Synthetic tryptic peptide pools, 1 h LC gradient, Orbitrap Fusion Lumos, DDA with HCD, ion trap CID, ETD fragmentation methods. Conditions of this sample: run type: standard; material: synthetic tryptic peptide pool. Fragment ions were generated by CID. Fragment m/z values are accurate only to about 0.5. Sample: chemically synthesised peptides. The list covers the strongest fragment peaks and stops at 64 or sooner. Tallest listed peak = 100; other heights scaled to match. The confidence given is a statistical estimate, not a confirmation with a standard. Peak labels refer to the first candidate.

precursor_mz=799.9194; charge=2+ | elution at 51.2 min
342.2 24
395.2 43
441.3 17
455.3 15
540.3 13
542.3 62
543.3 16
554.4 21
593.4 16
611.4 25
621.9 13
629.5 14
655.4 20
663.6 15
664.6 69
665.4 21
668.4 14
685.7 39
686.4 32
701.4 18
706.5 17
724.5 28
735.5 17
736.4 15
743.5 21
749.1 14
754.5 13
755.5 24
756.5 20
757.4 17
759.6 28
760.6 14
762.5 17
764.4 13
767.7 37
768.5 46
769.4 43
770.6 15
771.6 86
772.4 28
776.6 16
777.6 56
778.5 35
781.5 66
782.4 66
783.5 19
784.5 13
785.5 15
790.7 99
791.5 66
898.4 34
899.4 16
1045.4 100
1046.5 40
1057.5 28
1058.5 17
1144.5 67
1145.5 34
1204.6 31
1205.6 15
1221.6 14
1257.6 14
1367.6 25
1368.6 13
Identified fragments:
| m/z | ion |
|---|---|
| 395.2 | y3 +YGR |
| 542.3 | y4 +F |
| 655.4 | y5 +L |
| 898.4 | y7 +EN |
| 1045.4 | y8 +M(ox) |
| 1144.5 | y9 +V |
| 1257.6 | y10 +L |
| 629.5 | y10^2 |
| 685.7 | y11^2 +L |
| 743.5 | y12^2 +D |
| 342.2 | b3 +LDL |
| 455.3 | b4 +L |
| 554.4 | b5 +V |
| 701.4 | b6 +M(ox) |
| 1057.5 | b9 +ENL |
| 1204.6 | b10 +F |
| 1367.6 | b11 +Y |
| 790.7 | precursor-H2O^2 |
| 543.3 | y4 M+1 |
| 899.4 | y7 M+1 |
| 1046.5 | y8 M+1 |
| 1058.5 | b9 M+1 |
| 1145.5 | y9 M+1 |
| 1205.6 | b10 M+1 |
| 1368.6 | b11 M+1 |
Sequences that fit:
1) LDLLVM(ox)ENLFYGR (secure, 99%)
Modified residues: oxidation on M6
Elemental formula: C73H115N17O21S
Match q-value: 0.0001